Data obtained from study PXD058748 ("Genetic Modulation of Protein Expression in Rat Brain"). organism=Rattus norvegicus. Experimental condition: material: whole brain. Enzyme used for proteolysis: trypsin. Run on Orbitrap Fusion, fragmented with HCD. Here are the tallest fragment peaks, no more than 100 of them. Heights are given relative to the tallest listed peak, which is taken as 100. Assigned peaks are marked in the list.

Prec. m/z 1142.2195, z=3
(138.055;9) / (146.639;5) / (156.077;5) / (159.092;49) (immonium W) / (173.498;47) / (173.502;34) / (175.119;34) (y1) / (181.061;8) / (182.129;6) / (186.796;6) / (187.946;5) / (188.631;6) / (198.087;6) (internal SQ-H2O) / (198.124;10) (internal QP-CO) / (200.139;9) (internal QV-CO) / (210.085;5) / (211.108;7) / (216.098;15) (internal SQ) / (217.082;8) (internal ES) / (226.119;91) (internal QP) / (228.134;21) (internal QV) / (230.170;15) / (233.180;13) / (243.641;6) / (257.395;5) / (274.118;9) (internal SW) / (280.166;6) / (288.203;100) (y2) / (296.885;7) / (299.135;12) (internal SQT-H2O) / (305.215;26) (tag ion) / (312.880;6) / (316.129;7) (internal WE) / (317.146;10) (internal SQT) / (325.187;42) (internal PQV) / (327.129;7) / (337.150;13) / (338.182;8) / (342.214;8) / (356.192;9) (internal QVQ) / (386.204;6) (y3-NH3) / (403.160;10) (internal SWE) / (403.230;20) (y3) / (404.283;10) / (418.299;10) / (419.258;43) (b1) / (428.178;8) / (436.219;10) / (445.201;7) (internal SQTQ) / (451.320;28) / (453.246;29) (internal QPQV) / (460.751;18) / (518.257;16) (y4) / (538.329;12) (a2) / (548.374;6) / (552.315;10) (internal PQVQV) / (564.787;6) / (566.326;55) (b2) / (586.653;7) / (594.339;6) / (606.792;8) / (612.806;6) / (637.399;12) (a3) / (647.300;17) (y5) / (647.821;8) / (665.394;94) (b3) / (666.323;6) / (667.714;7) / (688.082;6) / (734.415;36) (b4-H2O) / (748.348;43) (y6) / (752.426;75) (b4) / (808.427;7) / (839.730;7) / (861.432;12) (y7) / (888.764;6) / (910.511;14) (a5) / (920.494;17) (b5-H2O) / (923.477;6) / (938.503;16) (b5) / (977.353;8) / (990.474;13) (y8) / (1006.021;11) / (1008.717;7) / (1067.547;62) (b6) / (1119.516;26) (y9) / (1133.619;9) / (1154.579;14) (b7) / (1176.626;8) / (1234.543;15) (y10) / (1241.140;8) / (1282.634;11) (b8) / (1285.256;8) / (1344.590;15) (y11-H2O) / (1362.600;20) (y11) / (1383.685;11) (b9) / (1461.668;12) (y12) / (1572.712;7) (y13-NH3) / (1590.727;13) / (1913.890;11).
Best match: (tmtpro)-NFVSWESQTQPQVQVQDEEITEDDLR
How sure: 99%
PTMs: a TMTpro tag on the N-terminus
Chemical formula: C141[13C]7H227N37[15N]2O54
Theoretical neutral mass: 3423.6391 Da
Intensity explained: 71%
Backbone bonds with an ion: 21 of 25
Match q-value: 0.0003
Protein's organism: Rattus norvegicus
Precursor neutral mass: 3423.637 Da
Order taken from the database: Q10-Q14